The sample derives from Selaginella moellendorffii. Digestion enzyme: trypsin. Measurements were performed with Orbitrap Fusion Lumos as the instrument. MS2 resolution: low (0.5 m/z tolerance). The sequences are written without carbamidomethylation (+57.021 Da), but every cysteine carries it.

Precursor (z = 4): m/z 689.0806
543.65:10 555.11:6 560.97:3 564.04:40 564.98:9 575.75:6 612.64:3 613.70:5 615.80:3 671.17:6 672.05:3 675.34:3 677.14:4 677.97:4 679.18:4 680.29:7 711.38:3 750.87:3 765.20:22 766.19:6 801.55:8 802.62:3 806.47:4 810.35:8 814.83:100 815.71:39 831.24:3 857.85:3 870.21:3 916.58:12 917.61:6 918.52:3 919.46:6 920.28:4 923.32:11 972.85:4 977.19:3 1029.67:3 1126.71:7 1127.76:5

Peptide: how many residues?
Length: 24 residues.

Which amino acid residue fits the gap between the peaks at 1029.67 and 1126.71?
They sit 97.04 apart, and that matches proline (P) (residue mass 97.05).

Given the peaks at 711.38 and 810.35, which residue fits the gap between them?
The spacing of 98.97 matches valine (V), whose residue mass is 99.07.

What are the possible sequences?
HNDETNVVAIHPSNVPLDGM[Oxidation]TWYK
ID confidence: 0.99

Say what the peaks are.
[(801.55, "y6"), (916.58, "y7"), (1029.67, "y8"), (1126.71, "y9"), (564.04, "y9^2+"), (831.24, "y14^2+"), (923.32, "y16^2+"), (972.85, "y17^2+"), (711.38, "b6"), (810.35, "b7"), (765.20, "b14^2+"), (814.83, "b15^2+"), (543.65, "b15^3+"), (977.19, "b18^2+"), (802.62, "y6 isotope"), (917.61, "y7 isotope"), (1127.76, "y9 isotope")]